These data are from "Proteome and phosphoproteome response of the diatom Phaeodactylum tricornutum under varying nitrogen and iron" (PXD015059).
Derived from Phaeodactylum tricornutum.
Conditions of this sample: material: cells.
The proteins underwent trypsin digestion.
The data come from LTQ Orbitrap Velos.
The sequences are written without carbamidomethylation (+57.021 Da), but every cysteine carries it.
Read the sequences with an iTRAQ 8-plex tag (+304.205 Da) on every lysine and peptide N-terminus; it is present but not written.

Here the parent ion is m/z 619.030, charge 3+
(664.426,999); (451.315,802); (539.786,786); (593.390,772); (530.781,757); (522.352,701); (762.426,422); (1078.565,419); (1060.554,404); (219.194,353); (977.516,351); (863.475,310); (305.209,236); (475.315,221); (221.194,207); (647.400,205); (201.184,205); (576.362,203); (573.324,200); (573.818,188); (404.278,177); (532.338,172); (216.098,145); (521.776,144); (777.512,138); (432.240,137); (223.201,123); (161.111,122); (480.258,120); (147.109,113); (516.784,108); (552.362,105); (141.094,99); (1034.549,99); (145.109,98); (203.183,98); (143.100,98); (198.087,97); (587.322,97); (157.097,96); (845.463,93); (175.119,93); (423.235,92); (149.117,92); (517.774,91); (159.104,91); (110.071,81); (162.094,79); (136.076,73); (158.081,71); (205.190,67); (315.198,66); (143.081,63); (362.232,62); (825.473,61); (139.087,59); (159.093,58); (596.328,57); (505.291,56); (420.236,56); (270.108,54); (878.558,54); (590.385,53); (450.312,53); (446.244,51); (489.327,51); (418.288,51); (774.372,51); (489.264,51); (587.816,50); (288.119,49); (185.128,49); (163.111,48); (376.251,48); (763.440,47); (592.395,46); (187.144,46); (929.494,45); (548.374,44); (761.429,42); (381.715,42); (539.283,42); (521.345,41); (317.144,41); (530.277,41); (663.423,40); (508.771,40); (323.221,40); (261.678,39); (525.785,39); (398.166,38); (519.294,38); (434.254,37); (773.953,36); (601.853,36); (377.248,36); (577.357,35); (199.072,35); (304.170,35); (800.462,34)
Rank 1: GLTADTNTLAAAK (firm)
Molecular formula: C66[13C]14H139N21[15N]2O26
Calculated monoisotopic mass: 1854.0672 Da
Backbone bonds with an ion: 12 of 12
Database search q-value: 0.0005
Source protein: MoaB/Mog domain-containing protein (PTTT1_LOCUS12717, A0A8J9X287)
Measured neutral mass: 1854.068 Da
Residues whose order the peaks leave open: none
Fragment annotation:
- 143.08: int. AA
- 185.13: int. LA
- 198.09: int. TN-H2O
- 216.10: int. TN
- 261.68: y_2^2
- 270.11: int. TAD-H2O
- 288.12: int. TAD
- 305.21: tag ion
- 317.14: int. TNT
- 362.23: b_1
- 451.32: y_1
- 475.32: b_2
- 522.35: y_2
- 548.37: a_3
- 576.36: b_3
- 593.39: y_3
- 596.33: y_9-NH3^2
- 647.40: b_4
- 664.43: y_4
- 762.43: b_5
- 777.51: y_5
- 845.46: b_6-H2O
- 863.48: b_6
- 878.56: y_6
- 977.52: b_7
- 1060.55: b_8-H2O
- 1078.57: b_8